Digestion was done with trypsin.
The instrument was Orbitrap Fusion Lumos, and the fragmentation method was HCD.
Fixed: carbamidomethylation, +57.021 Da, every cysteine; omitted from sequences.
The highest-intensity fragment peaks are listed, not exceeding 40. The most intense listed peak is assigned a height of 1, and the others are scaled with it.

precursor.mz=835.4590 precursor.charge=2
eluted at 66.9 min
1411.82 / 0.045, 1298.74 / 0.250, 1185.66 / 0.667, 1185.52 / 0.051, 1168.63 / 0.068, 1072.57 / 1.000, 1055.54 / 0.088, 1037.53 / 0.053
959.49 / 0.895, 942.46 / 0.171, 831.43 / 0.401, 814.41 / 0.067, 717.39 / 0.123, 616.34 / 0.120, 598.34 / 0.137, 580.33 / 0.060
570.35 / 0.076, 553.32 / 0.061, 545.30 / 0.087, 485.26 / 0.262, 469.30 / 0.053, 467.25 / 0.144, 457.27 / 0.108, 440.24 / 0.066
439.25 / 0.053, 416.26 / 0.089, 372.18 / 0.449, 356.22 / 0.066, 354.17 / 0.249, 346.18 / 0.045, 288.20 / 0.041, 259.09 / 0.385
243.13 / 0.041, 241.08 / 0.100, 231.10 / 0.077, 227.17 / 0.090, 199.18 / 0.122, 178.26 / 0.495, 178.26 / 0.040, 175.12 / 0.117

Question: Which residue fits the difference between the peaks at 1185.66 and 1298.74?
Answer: Subtraction gives 113.08, which matches the residue mass of leucine or isoleucine (L/I) (113.08).

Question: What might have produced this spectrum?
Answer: EELLLLQNTAEQLR (0.99)

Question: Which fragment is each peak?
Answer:
- y1, 175.12
- internal LL-CO, 199.18
- internal LL, 227.17
- a2, 231.10
- b2-H2O, 241.08
- internal EL, 243.13
- b2, 259.09
- y2, 288.20
- b3-H2O, 354.17
- internal ELL, 356.22
- b3, 372.18
- y3, 416.26
- a4, 457.27
- b4-H2O, 467.25
- internal ELLL, 469.30
- b4, 485.26
- y4, 545.30
- a5, 570.35
- b5-H2O, 580.33
- b5, 598.34
- y5, 616.34
- y6, 717.39
- y7-NH3, 814.41
- y7, 831.43
- y8-NH3, 942.46
- y8, 959.49
- y9-NH3, 1055.54
- y9, 1072.57
- y10-NH3, 1168.63
- y10, 1185.66
- y11, 1298.74
- y12, 1411.82

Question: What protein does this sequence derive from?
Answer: Neuronal pentraxin receptor (NPTXR, A0A096NK41, Papio anubis), residues 121 to 134.

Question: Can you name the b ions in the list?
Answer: b2, b3, b4 and b5.

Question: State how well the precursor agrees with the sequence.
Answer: Theoretical m/z 835.4596; mass error -0.7 ppm.

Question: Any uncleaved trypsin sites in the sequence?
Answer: Count: 0.